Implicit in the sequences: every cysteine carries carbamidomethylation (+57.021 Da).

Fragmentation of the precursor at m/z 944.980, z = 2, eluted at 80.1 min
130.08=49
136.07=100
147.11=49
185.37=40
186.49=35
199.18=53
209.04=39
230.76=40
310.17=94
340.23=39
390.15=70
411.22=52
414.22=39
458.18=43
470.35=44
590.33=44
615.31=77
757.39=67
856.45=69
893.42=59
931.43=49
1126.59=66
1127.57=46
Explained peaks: y1 (147.11) | y2 (310.17) | y5 (615.31) | y7 (757.39) | y8 (856.45) | y12 (1126.59) | y1-NH3 (130.08) | a2 (199.18) | internal GNM[Oxidation]A (390.15) | imm. Y (136.07)
Best match: ILGNM[Oxidation]AFGGGVVAAYAAYK
Conf.: 90%
Modified residues: oxidation on M5 | Chemical formula: C87H133N21O24S | Calculated mass: 1887.9553 Da | Matched intensity: 55% | Backbone bonds with an ion: 6 of 18 | Protein match: Cytochrome ubiquinol oxidase subunit I (NITMOv2_3643, A0A0K2GGF2) | Residues: 267-285 | Species: Nitrospira moscoviensis | Measured neutral mass: 1887.945 Da

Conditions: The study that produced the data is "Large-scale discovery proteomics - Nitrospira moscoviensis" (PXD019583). The sample originates from Nitrospira moscoviensis. Experimental condition: run type: fraction series; strain: M-1; genome: NZ_CP011801.1; material: cells; medium: NOB mineral salts medium with nitrite; setting: membrane bioreactor, steady state; extract: soluble protein fraction, high pH reversed-phase fractionated; fraction: high pH fraction 8. The digesting enzyme was trypsin. For these measurements the instrument was Q Exactive.